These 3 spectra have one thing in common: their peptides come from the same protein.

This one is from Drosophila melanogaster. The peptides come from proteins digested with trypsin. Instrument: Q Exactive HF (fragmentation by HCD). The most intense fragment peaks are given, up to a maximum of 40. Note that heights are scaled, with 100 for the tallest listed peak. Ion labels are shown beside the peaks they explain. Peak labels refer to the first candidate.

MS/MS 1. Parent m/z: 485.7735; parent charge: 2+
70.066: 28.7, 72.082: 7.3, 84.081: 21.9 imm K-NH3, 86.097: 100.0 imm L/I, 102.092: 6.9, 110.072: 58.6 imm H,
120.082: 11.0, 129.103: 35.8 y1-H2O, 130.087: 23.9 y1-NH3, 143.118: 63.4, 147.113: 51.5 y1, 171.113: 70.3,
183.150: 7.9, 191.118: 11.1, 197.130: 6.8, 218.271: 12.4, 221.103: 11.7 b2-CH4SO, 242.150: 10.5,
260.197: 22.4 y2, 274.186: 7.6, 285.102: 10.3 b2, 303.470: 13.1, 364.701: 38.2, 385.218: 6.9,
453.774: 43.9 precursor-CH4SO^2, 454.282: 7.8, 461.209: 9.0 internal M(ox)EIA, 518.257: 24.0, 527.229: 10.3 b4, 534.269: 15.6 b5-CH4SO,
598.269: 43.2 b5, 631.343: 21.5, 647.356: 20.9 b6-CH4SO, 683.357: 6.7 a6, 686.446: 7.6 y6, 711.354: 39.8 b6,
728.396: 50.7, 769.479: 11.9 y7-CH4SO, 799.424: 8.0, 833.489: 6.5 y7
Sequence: HM(ox)EIAIIK
Confidence: very likely, 95%

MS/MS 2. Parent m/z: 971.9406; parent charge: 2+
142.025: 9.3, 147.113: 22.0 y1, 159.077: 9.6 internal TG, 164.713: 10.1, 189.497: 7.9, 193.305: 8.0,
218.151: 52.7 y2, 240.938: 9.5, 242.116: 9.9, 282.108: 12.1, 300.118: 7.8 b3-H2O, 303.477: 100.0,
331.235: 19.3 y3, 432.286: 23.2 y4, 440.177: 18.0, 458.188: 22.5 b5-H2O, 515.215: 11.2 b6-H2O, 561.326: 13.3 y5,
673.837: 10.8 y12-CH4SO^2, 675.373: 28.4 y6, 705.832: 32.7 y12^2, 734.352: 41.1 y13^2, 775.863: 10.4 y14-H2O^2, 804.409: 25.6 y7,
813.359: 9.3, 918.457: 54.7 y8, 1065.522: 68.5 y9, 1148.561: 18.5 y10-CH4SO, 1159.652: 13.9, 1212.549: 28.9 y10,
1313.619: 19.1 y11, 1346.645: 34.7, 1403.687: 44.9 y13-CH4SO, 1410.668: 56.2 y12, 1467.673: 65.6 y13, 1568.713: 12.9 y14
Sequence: ESTGTGPTM(ox)FNENETIAK
Confidence: near certain, 99%

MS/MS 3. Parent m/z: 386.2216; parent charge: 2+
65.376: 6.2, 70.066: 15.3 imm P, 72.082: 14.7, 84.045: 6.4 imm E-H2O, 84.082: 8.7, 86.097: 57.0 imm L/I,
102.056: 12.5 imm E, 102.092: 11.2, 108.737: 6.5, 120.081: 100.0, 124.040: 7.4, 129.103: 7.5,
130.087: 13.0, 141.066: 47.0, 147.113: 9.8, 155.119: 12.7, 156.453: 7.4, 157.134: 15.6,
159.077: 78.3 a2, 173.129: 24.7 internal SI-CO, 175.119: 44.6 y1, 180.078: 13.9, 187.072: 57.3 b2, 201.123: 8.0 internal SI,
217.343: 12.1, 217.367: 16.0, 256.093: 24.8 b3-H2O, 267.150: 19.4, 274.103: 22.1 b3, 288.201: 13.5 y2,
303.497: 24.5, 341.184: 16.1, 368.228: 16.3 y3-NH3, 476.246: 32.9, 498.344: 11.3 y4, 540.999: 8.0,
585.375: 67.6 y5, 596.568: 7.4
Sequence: GESIPIR
Confidence: very likely, 90%

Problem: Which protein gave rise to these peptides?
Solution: Vacuolar protein sorting-associated protein 26 (Vps26, Q9W552).

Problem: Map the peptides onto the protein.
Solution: HMEIAIIK (203-210), ESTGTGPTMFNENETIAK (212-229), GESIPIR (240-246).

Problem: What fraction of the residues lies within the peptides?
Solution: Residue count: 33 covered of 478 total (7%).